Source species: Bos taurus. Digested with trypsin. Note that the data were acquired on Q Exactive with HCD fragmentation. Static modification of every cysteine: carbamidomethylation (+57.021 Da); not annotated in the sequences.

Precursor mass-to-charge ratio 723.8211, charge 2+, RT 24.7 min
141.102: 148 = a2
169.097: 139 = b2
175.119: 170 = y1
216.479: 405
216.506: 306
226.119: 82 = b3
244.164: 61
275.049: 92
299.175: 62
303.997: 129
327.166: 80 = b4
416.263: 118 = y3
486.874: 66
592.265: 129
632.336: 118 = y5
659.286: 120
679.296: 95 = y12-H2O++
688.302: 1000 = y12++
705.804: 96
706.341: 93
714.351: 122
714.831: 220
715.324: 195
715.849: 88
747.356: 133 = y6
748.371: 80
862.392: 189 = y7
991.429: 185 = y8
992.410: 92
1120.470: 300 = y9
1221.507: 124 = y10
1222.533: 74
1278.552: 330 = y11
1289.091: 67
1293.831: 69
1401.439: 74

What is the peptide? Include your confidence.
1) APGTEEDDSELQR | secure

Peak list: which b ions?
b2, b3 and b4.

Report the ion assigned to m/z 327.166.
For m/z 327.166, the assignment is b4: the first 4 residues (APGT), charge 1+.

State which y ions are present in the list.
y1, y3, y5, y6, y7, y8, y9, y10, y11 and y12.